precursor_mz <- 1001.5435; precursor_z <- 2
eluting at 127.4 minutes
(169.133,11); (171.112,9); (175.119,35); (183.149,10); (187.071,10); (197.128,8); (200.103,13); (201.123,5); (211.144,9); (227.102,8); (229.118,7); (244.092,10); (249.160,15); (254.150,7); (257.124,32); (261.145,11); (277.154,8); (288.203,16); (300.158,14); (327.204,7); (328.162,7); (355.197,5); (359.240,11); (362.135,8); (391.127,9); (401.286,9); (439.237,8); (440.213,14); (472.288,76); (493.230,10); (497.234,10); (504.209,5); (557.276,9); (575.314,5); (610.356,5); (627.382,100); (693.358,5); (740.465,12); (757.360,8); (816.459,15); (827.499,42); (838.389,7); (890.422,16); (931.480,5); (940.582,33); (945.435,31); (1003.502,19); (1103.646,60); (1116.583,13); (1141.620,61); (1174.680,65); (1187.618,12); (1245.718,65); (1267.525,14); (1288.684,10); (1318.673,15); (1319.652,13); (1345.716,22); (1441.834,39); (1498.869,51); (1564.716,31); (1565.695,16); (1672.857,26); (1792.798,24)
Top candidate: IGEGM(ox)GPVAAYLSIPEIIR - 0.90
Modified residues: oxidation on M5; Monoisotopic mass: 2001.0605 Da; Matched intensity: 56%; Bond coverage: 14 of 18; Taxon: Ruegeria pomeroyi
Fragment ions: y1 at 175.119; y2 at 288.203; y3 at 401.286; y5 at 627.382; y6 at 740.465; y7 at 827.499; y8 at 940.582; y9 at 1103.646; y10 at 1174.680; y11 at 1245.718; y13 at 1441.834; y14 at 1498.869; b2 at 171.112; b3 at 300.158; b5 at 504.209; b8 at 757.360; y5-NH3 at 610.356; b5-CH4SO at 440.213; b6-CH4SO at 497.234; b8-CH4SO at 693.358; int(PV-CO) at 169.133; int(IP-CO) at 183.149; int(GE) at 187.071; int(PV) at 197.128; int(LS) at 201.123; int(IP) at 211.144; int(PE) at 227.102; int(GEG) at 244.092; int(YL-CO) at 249.160; int(GPV) at 254.150; int(YL) at 277.154; int(GEGM(ox)) at 391.127
Another precursor seems to contribute: AQGAPSGLMALLTSDDPSLR (2+, m/z 1000.51): b2 at 200.103; b3 at 257.124; b4 at 328.162; y4 at 472.288; y8 at 890.422; y9 at 1003.502; y10 at 1116.583; y11 at 1187.618; y12 at 1318.673; y16 at 1672.857

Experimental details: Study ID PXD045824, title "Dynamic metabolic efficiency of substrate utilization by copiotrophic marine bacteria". The study's record names Alteromonas macleodii and Ruegeria pomeroyi DSS-3. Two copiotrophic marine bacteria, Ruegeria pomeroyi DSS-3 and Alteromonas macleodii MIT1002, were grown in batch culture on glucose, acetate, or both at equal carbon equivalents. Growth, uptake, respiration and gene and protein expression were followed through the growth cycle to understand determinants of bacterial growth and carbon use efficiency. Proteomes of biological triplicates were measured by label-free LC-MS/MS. The sample: strain: DSS-3; material: cells; medium: acetate. Digestion: trypsin. Measurements were performed with Orbitrap Fusion as the instrument.